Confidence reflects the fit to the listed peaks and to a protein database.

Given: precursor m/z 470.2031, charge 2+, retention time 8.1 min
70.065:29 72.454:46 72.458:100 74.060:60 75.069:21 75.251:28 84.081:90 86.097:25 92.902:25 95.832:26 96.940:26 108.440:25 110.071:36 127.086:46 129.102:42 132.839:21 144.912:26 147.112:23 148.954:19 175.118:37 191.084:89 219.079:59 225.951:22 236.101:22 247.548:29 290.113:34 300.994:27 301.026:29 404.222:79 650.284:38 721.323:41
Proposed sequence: M[Oxidation]AAMDGATR (near certain, 99%)
Modified residues: oxidation on M1; Bond coverage: 4 of 8; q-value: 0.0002; Order not fixed by the main ion series: M1-A2, M4-D5, G6-T8
Fragment assignments:
70.065 29 n/a
72.454 46 n/a
72.458 100 n/a
74.060 60 imm(T)
75.069 21 n/a
75.251 28 n/a
84.081 90 n/a
86.097 25 n/a
92.902 25 n/a
95.832 26 n/a
96.940 26 n/a
108.440 25 n/a
110.071 36 n/a
127.086 46 n/a
129.102 42 n/a
132.839 21 n/a
144.912 26 n/a
147.112 23 n/a
148.954 19 n/a
175.118 37 y1
191.084 89 a2
219.079 59 b2
225.951 22 n/a
236.101 22 n/a
247.548 29 n/a
290.113 34 b3
300.994 27 n/a
301.026 29 n/a
404.222 79 y4
650.284 38 y6
721.323 41 y7

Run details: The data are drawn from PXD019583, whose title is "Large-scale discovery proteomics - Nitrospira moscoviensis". Sample origin: Nitrospira moscoviensis. Experimental condition: run type: fraction series; strain: M-1; genome: NZ_CP011801.1; material: cells; medium: NOB mineral salts medium with nitrite; setting: membrane bioreactor, steady state; extract: soluble protein fraction, high pH reversed-phase fractionated; fraction: high pH fraction 2. Digestion of the proteins employed trypsin. The instrument in this experiment was Q Exactive.